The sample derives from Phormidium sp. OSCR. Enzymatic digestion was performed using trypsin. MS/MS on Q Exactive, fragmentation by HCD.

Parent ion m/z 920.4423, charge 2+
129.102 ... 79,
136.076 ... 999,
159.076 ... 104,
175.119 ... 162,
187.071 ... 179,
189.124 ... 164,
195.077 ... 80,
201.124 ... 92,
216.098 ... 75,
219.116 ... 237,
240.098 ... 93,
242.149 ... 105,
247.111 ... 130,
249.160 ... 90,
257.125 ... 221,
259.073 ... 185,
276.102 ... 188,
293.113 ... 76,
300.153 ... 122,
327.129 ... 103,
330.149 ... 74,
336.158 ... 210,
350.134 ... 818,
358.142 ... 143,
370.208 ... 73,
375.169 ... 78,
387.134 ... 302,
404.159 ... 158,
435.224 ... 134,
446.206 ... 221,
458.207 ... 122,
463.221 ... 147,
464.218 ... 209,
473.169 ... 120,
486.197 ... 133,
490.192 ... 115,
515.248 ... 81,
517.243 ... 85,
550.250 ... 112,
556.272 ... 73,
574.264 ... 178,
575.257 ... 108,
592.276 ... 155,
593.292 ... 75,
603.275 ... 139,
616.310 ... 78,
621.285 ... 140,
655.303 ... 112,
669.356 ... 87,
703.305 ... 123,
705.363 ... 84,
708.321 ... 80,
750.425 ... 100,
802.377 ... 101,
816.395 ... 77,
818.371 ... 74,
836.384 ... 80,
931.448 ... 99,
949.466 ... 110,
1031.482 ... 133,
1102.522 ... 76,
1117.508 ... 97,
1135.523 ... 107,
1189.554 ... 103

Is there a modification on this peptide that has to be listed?
Modified: yes (oxidation on M15).

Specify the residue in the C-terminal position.
Alanine, written A.

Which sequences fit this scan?
GEYLSASQLDALQQM(+15.99)VA (0.99)

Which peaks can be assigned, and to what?
m/z 189.12: y2
m/z 336.16: y3
m/z 464.22: y4
m/z 592.28: y5
m/z 705.36: y6
m/z 187.07: b2
m/z 350.13: b3
m/z 463.22: b4
m/z 550.25: b5
m/z 621.29: b6
m/z 708.32: b7
m/z 836.38: b8
m/z 949.47: b9
m/z 1135.52: b11
m/z 446.21: y4-H2O
m/z 575.26: y5-NH3
m/z 603.28: b6-H2O
m/z 818.37: b8-H2O
m/z 931.45: b9-H2O
m/z 1117.51: b11-H2O
m/z 159.08: a2
m/z 435.22: a4
m/z 593.29: a6
m/z 201.12: internal-LS
m/z 216.10: internal-SQ
m/z 219.12: internal-M(+15.99)V-CO
m/z 242.15: internal-QL
m/z 247.11: internal-M(+15.99)V
m/z 257.13: internal-QQ
m/z 276.10: internal-QM(+15.99)
m/z 293.11: internal-EY
m/z 300.15: internal-LDA
m/z 370.21: internal-LQQ
m/z 375.17: internal-QM(+15.99)V
m/z 404.16: internal-QQM(+15.99)
m/z 517.24: internal-LQQM(+15.99)
m/z 136.08: immonium Y

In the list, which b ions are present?
b2, b3, b4, b5, b6, b7, b8, b9 and b11.

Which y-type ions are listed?
y2, y3, y4, y5 and y6.

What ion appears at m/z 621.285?
The signal at m/z 621.285 corresponds to b6, namely the first 6 residues (GEYLSA), charge 1+.